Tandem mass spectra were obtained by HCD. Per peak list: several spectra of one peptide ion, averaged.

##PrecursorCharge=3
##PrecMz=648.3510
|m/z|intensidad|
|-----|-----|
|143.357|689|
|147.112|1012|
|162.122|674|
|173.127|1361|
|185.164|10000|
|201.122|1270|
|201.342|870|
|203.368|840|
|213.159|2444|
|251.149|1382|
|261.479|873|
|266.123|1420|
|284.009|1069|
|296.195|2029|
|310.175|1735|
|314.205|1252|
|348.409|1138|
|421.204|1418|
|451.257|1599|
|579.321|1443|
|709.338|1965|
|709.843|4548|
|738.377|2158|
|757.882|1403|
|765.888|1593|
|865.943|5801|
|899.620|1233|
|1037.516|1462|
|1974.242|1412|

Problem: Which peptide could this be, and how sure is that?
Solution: VLTVLHQDWLNGKEYK - 0.99

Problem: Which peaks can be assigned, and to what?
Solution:
a2 185.16
y14(2+) 865.94
b2 213.16
y6 738.38
b3-18 296.20
y11(2+) 709.34
y2 310.18
y12(2+) 765.89
HQ internal 266.12
y3-18 421.20
LH internal 251.15
TV-28 internal 173.13
TV internal 201.12
b3 314.21
y1 147.11